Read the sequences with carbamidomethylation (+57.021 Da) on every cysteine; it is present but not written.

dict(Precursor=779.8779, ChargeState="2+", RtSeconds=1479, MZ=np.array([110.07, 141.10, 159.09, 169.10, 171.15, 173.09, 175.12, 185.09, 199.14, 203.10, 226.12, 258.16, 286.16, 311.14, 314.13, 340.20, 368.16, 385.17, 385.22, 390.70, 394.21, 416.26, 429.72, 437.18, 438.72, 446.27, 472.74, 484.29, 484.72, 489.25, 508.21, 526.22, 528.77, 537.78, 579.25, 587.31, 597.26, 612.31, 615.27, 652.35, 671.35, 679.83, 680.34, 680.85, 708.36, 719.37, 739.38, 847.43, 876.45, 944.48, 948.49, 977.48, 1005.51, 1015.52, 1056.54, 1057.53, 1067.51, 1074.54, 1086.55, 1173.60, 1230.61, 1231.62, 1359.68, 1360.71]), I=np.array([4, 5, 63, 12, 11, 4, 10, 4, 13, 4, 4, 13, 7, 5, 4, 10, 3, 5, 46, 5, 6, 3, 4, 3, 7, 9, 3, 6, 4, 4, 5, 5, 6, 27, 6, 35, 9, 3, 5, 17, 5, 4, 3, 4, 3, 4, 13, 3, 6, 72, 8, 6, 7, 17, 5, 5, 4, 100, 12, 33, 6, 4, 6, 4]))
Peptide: SGPSGSAAPGASADSLAR (confidence 0.99)
Modifications: none | Elemental formula: C62H103N21O26 | Monoisotopic mass: 1557.7383 Da | Precursor error: +1.9 ppm | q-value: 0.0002 | Species: Frankia alni
Ions assigned:
y1: 175.12
int. APG: 226.12
b4-H2O: 311.14
b5-H2O: 368.16
y4: 446.27
b7-H2O: 526.22
y13(2+): 587.31
b8-H2O: 597.26
b8: 615.27
y7: 719.37
y9: 847.43
y10: 944.48
y11: 1015.52
y12: 1086.55
y13: 1173.60
y14: 1230.61
Another precursor seems to contribute: VVWVPTHSPGSHVR, charge 2, m/z 779.42; its peaks: b2 199.14, b3 385.22, b4 484.29, y6 652.35, y7 739.38, y8 876.45, y10 1074.54

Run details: Sample: Frankia alni ACN14a. Proteins were subjected to digestion with trypsin. The instrument in this experiment was Q Exactive.